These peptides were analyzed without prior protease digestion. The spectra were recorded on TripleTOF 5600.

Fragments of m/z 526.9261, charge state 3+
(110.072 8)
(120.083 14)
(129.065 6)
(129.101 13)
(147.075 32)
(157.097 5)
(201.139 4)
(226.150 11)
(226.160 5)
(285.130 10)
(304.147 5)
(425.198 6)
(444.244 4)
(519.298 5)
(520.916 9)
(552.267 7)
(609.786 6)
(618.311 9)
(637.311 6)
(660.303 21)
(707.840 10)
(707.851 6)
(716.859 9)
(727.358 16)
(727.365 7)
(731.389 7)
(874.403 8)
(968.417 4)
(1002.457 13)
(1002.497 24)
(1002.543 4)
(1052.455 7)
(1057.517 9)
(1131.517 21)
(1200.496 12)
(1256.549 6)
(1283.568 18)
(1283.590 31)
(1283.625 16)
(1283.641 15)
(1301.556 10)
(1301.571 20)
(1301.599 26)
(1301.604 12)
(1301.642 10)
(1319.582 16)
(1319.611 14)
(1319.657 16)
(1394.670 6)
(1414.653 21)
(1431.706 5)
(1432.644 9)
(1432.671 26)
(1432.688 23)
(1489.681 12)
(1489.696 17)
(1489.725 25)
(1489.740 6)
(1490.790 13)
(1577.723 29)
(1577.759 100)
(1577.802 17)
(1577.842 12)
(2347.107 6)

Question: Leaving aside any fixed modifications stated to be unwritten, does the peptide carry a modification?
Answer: No, none.

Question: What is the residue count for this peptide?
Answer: 14 residues.

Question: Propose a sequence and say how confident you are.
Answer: KGQFHEFQESTIGA [firm, 99%]

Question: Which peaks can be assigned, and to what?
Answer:
110.07	immonium H
120.08	immonium F
129.07	y2-H2O
147.08	y2
520.92	prec-H2O^3
609.79	b10^2
660.30	b11^2
707.84	b12-H2O^2
716.86	b12^2
727.36	b6
1002.50	b8
1131.52	b9
1301.60	b11-H2O
1319.61	b11
1414.65	b12-H2O
1432.64	y13-H2O
1432.69	b12
1489.70	b13

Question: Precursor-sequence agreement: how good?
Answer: Taking 526.9231 as the calculated m/z, the error equals +5.7 ppm.

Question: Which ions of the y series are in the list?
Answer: y2.

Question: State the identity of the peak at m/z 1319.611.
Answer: m/z 1319.611 = b11; the first 11 residues (KGQFHEFQEST), charge 1+.

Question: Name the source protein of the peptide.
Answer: Ras-related protein Rab-5A (RAB5A, P20339), residues 42 to 55.